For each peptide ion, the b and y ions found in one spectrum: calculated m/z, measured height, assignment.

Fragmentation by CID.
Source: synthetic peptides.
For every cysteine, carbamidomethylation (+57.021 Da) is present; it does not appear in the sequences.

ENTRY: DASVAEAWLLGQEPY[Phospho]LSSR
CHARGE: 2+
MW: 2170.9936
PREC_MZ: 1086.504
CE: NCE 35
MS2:
	349.183 ... 4 y3
	462.267 ... 3 y4
	573.251 ... 3 b6
	644.289 ... 4 b7
	705.297 ... 2 y5
	764.863 ... 1 y12++
	800.382 ... 1 y13++
	802.349 ... 78 y6
	830.368 ... 10 b8
	864.903 ... 2 y14++
	900.422 ... 4 y15++
	931.392 ... 12 y7
	943.452 ... 20 b9
	949.956 ... 5 y16++
	993.472 ... 5 y17++
	1028.991 ... 5 y18++
	1056.536 ... 46 b10
	1059.451 ... 8 y8
	1113.557 ... 8 b11
	1116.472 ... 100 y9
	1229.556 ... 42 y10
	1241.616 ... 16 b12
	1342.640 ... 24 y11
	1370.659 ... 37 b13
	1528.720 ... 12 y12
	1599.757 ... 7 y13
	1710.741 ... 3 b15
	1728.799 ... 1 y14
	1799.836 ... 1 y15
	1823.825 ... 5 b16
	1910.857 ... 1 b17
	1997.889 ... 1 b18

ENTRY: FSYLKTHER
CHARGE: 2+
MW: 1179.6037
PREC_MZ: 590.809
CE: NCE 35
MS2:
	175.119 ... 8 y1
	235.108 ... 4 b2
	304.162 ... 10 y2
	335.685 ... 6 y5++
	392.227 ... 4 y6++
	398.171 ... 27 b3
	441.220 ... 29 y3
	473.759 ... 52 y7++
	503.753 ... 4 b8++
	511.255 ... 14 b4
	517.275 ... 33 y8++
	542.268 ... 100 y4
	639.350 ... 3 b5
	670.363 ... 75 y5
	740.398 ... 13 b6
	783.447 ... 46 y6
	877.457 ... 6 b7
	946.510 ... 13 y7
	1006.499 ... 20 b8
	1033.542 ... 4 y8

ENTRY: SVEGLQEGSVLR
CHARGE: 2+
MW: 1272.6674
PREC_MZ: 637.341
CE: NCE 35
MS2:
	187.108 ... 7 b2
	288.203 ... 21 y2
	316.150 ... 11 b3
	373.172 ... 4 b4
	387.271 ... 18 y3
	394.717 ... 1 y7++
	451.259 ... 2 y8++
	474.303 ... 19 y4
	486.256 ... 21 b5
	531.325 ... 65 y5
	544.291 ... 100 y10++
	593.825 ... 3 y11++
	614.314 ... 19 b6
	660.367 ... 55 y6
	743.357 ... 25 b7
	788.426 ... 91 y7
	800.378 ... 7 b8
	887.411 ... 7 b9
	901.510 ... 12 y8
	958.532 ... 53 y9
	986.479 ... 10 b10
	1087.574 ... 32 y10
	1099.563 ... 12 b11

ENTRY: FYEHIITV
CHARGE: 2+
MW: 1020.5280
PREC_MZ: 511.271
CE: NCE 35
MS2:
	219.134 ... 53 y2
	311.139 ... 4 b2
	332.218 ... 3 y3
	402.208 ... 2 b6++
	440.182 ... 2 b3
	445.302 ... 2 y4
	452.732 ... 45 b7++
	577.241 ... 2 b4
	582.361 ... 1 y5
	690.325 ... 10 b5
	711.404 ... 9 y6
	803.409 ... 100 b6
	874.467 ... 1 y7
	904.456 ... 37 b7

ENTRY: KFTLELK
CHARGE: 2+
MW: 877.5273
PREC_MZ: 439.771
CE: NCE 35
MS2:
	147.113 ... 8 y1
	260.197 ... 80 y2
	276.171 ... 6 b2
	389.239 ... 4 y3
	502.324 ... 4 y4
	603.371 ... 47 y5
	619.345 ... 61 b5
	732.429 ... 16 b6
	750.440 ... 100 y6